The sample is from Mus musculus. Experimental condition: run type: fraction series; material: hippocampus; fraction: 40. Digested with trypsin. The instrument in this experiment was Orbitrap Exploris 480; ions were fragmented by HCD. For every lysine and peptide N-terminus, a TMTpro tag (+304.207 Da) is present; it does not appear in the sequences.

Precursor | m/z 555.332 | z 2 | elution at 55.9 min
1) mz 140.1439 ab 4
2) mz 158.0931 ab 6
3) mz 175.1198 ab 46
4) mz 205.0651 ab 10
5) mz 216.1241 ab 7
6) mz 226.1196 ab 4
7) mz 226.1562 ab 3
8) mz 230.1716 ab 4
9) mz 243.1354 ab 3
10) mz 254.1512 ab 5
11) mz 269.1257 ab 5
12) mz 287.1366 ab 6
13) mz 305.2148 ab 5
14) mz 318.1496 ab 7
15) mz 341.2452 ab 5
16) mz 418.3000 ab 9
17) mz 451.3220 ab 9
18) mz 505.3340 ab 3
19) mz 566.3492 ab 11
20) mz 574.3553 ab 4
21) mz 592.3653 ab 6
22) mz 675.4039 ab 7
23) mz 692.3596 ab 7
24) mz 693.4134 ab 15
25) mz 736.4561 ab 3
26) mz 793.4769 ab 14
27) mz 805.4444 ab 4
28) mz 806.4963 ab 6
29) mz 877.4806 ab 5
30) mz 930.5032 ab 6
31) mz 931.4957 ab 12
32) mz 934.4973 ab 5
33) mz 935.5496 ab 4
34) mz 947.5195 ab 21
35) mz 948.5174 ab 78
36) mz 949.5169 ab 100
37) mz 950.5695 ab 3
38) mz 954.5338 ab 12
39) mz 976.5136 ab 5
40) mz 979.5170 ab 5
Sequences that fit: {"LSSTLER": "99%"}
Modified residues: only the fixed ones; Monoisotopic mass: 1108.6413 Da; Explained intensity: 26%; Bond coverage: 6 of 6; Protein's organism: Mus musculus; Order not shown by the fragments: none
Peak assignments: 175.1198: y1; 692.3596: y6; 418.3000: b1; 505.3340: b2; 592.3653: b3; 693.4134: b4; 806.4963: b5; 935.5496: b6; 158.0931: y1-NH3; 287.1366: y2-NH3; 574.3553: b3-H2O; 675.4039: b4-H2O; 305.2148: whole tag